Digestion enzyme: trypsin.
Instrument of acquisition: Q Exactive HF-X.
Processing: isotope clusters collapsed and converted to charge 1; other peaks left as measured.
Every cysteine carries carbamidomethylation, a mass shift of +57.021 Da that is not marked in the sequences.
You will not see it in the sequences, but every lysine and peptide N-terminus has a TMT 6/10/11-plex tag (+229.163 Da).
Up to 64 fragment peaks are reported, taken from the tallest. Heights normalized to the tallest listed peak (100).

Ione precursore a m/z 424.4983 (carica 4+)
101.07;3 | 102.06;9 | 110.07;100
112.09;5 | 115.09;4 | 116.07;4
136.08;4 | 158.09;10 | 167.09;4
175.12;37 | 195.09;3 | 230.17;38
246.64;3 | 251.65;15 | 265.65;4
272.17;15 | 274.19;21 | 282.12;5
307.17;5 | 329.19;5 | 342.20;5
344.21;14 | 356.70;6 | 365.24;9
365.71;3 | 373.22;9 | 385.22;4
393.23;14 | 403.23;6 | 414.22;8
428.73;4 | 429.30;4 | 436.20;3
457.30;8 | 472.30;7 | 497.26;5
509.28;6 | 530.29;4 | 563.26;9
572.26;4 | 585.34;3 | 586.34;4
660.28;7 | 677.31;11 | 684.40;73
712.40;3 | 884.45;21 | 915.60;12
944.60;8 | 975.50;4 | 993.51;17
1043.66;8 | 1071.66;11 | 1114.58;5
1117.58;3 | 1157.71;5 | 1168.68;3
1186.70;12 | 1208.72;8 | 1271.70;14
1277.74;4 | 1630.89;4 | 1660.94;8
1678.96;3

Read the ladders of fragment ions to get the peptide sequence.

Converting the precursor at m/z 424.4983 (4+) to neutral mass gives 1693.964 Da.

y ladder, read from the C-terminal end, beginning with water plus a proton (19.018):
y1 175.12: +156.10 = R
y2 272.17: +97.05 = P
y3 373.22: +101.05 = T
Beyond the last y ion, up to the whole peptide (MH+): 1321.75 = residues not identified by this step

b ladder, starting at 1.007 for a proton, read from the N-terminus:
b1 344.21: +343.20 = N with the terminal +229.16
b2 457.30: +113.09 = L/I
b3 586.34: +129.04 = E
b5 1071.66: +485.32 = possibly K(+229.16) + Q (order not shown)

Between the cleavages of b 1071.66 and y 373.22, by the precursor mass: 251.10 = possibly H + N (order not shown)

These steps get as far as NLE[485.32][251.10]TPR, leaving the gaps open. L = Leu or Ile.

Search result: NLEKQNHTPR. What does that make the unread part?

- K[+229.1629]Q: calculated 485.316, observed 485.32
- NH: calculated 251.102, observed 251.10
Peptide mass: 1693.963 Da (calculated).

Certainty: high, 99%
Fragment annotation: imm Q (101.07), imm E (102.06), imm H (110.07), imm R-NH3 (112.09), y1-NH3+ (158.09), y1+ (175.12), whole tag (230.17), y4-H2O++ (246.64), y2+ (272.17), b1+ (344.21), y3+ (373.22), a2+ (429.30), b2+ (457.30), b4++ (472.30), b3+ (586.34), a5+ (1043.66), b5+ (1071.66), b6-NH3+ (1168.68)